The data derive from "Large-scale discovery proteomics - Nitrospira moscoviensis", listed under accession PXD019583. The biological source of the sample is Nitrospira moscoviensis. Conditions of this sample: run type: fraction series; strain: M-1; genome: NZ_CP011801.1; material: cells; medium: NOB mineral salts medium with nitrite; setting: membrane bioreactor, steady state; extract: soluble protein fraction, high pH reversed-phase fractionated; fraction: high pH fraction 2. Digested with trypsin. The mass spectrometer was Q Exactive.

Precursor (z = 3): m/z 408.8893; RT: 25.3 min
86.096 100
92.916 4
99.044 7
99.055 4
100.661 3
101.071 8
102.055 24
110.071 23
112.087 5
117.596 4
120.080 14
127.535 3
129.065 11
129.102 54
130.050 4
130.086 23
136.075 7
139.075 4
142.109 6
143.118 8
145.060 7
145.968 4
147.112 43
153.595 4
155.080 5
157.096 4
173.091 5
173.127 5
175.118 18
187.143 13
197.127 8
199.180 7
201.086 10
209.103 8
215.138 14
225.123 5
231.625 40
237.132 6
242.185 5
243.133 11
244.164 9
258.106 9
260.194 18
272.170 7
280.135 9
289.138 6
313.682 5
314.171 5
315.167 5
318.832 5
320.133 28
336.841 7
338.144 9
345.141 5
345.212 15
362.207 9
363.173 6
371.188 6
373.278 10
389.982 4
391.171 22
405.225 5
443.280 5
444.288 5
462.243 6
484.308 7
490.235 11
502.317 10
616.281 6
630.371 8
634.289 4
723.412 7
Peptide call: EAHAVSGAELIK
Confidence: high
Molecular formula: C53H89N15O18 | Precursor error: -4.0 ppm | Share of listed intensity explained: 64% | Cleavages seen: 7 of 11 | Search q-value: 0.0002 | Stretches of unproven order: E1-A2, A4-S6, G7-A8
Assignments: 86.096 [imm L/I]; 129.102 [y1-H2O]; 147.112 [y1]; 320.133 [b3-H2O]; 102.055 [a1]; 110.071 [imm H]; 130.086 [y1-NH3]; 391.171 [b4-H2O]; 260.194 [y2]; 215.138 [int. EL-CO]; 187.143 [y3²⁺]; 129.065 [int. GA]; 243.133 [int. EL]; 490.235 [b5-H2O]; 373.278 [y3]; 502.317 [y4]; 201.086 [b2]; 338.144 [b3]; 258.106 [int. GAE]; 101.071 [int. GA-CO]; 630.371 [y6]; 209.103 [int. AH]; 145.060 [int. SG]; 484.308 [y4-H2O]; 289.138 [b6-H2O²⁺]; 371.188 [int. GAEL]; 242.185 [y2-H2O]; 173.091 [a2]; 314.171 [int. AEL]; 225.123 [int. EL-H2O]; 345.141 [int. SGAE]; 634.289 [b7-H2O]